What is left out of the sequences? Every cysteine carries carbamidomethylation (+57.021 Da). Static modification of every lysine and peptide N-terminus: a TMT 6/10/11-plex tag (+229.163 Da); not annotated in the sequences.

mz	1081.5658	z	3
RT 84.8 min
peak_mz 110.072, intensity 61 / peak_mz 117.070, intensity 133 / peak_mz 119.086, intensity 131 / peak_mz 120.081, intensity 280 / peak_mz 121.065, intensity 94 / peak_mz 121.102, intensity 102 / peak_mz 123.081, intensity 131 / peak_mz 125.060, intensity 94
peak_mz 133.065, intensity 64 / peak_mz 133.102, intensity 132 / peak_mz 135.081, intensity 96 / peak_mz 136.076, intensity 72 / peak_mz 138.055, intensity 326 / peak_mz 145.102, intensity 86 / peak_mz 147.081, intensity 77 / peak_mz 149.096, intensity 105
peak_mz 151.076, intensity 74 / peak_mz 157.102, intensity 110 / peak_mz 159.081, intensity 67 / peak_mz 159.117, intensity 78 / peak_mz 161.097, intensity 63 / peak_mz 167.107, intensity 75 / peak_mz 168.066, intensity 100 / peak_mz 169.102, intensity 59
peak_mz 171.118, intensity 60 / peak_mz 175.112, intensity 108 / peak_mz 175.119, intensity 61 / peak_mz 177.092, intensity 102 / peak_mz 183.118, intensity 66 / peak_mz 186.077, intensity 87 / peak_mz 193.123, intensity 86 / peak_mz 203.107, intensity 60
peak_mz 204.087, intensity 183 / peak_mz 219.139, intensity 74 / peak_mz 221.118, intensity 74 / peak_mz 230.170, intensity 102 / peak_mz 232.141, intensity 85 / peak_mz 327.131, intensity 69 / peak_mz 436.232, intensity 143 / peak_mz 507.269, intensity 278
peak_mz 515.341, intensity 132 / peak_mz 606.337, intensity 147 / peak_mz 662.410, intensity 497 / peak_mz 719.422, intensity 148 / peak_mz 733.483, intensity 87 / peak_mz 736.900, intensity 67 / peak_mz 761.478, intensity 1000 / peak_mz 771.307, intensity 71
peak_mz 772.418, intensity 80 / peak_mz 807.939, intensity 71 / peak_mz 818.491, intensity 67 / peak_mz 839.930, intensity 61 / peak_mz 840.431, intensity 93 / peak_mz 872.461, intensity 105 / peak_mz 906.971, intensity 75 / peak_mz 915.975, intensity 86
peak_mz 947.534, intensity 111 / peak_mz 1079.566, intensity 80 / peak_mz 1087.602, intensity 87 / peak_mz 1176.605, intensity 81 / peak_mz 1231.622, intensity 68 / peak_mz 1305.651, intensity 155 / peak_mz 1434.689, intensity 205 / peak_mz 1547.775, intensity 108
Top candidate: RTGPAATTLSDTAAAESLVDSSEVTVIGFF (prob. 60%)
Annotation: 120.081 (immonium F); 230.170 (tag ion); 736.900 (b13(2+)); 772.418 (b14(2+)); 807.939 (b15(2+)); 872.461 (b16(2+)); 906.971 (b17-H2O(2+)); 915.975 (b17(2+)); 1079.566 (b20(2+))

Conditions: The sample was prepared from Mus musculus. The sample: strain: C57BL/6N; material: small intestine; extract: glycopeptide enriched (ZIC-HILIC); sex: 5 male and 5 female mice plus pooled reference in one TMT set. The protease here was trypsin. The peptide ions were fragmented by HCD; the mass spectrometer was Orbitrap Exploris 240.